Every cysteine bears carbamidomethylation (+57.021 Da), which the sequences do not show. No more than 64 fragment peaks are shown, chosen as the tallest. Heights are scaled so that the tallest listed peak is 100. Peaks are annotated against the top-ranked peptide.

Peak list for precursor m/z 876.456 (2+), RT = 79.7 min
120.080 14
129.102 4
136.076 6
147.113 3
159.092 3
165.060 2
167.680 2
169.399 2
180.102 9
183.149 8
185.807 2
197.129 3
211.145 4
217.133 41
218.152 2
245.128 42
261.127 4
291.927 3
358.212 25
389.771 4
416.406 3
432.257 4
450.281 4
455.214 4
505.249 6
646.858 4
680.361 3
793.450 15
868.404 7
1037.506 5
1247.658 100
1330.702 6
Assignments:
y4 432.26
y6 680.36
y7 793.45
y9 1037.51
y11 1247.66
b2 245.13
b3 358.21
b4 505.25
y12-CH4SO 1330.70
a2 217.13
internal-PI-CO 183.15
internal-PI 211.15
internal-LM[+15.9949] 261.13
internal-PIED 455.21
Imm-F 120.08
Candidate sequences:
- PFLM[+15.9949]PIEDIFTISGR, very high, 99%
Mods: oxidation on M4 | Calculated monoisotopic mass: 1750.8964 Da | Intensity explained: 81% | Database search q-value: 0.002

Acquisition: Cell pellets lysed in SDS/DTT with heating and sonication, FASP digestion with trypsin, desalted; nanoLC on a 50 cm C18 column with a 90 min gradient; Q Exactive data-dependent top-10 HCD. The sample: material: cell pellet. Digestion enzyme: trypsin. The instrument in this experiment was Q Exactive.